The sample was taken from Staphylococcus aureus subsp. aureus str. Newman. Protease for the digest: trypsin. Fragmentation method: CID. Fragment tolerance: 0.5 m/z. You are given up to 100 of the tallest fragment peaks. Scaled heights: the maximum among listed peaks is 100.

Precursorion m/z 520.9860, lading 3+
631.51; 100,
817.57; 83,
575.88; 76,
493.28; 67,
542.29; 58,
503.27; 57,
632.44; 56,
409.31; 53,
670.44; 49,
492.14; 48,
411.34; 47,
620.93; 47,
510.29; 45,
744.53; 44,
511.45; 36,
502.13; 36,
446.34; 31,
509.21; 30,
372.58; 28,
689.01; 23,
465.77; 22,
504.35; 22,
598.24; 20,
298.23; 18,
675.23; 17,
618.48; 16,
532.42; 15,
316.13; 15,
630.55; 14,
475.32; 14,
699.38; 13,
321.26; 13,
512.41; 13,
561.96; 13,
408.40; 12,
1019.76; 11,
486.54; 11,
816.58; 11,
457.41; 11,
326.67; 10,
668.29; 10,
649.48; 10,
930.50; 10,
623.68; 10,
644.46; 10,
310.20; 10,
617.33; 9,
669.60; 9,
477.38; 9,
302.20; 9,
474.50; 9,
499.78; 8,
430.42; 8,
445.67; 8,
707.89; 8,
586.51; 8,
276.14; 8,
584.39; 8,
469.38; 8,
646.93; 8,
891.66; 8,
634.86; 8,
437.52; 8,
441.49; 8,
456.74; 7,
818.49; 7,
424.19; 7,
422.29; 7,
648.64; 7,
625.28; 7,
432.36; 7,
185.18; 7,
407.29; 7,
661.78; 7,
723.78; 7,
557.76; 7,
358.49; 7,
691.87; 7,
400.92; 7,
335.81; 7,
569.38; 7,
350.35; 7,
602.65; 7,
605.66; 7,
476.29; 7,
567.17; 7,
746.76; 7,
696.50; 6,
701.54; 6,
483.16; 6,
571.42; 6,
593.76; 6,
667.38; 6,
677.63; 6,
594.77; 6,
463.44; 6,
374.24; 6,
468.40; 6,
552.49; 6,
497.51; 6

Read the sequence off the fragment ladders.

The precursor ion at m/z 520.9860 carries charge 3+, so its neutral mass is 1559.936 Da.

The y series is read from the C-terminus and starts from water plus a proton (19.018):
y? 185.18: +166.16 = unidentified residues
y? 298.23: +113.05 = L/I
y? 411.34: +113.11 = L/I
y? 542.29: +130.95 = M
y? 670.44: +128.15 = K/Q
y? 817.57: +147.13 = F
y? 930.50: +112.93 = L/I
The whole peptide (MH+) lies 630.44 above the last y ion, matching unidentified residues

The b series is read from the N-terminus and starts from a proton (1.007):
b? 321.26: +320.25 = possibly C(+57.02) + C(+57.02)
b? 532.42: +211.16 = a gap consistent with N + P
b? 631.51: +99.09 = V
b? 744.53: +113.02 = L/I
b? 891.66: +147.13 = F
b? 1019.76: +128.10 = K/Q

That gives [320.25][211.16]VLF(K/Q)MLL[166.16]; these steps do not settle the rest. Leu and Ile weigh the same, so both are written L.

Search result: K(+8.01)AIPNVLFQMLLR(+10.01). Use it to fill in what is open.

320.25 = K(+8.01)AI (calculated 320.230)
211.16 = PN (calculated 211.096)
166.16 = R(+10.01) (calculated 166.109)
Total: 1559.934 Da calculated, 1559.936 Da from the precursor.

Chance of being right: 0.99
Annotated peaks:
* 185.18 = y1
* 298.23 = y2
* 316.13 = b6 2+
* 321.26 = b3
* 335.81 = y5 2+
* 409.31 = y6 2+
* 411.34 = y3
* 446.34 = b8 2+
* 465.77 = y7 2+
* 510.29 = b9 2+
* 532.42 = b5
* 542.29 = y4
* 575.88 = b10 2+
* 620.93 = y10 2+
* 631.51 = b6
* 670.44 = y5
* 677.63 = y11 2+
* 689.01 = b12 2+
* 744.53 = b7
* 817.57 = y6
* 818.49 = y6 isotope
* 891.66 = b8
* 930.50 = y7
* 1019.76 = b9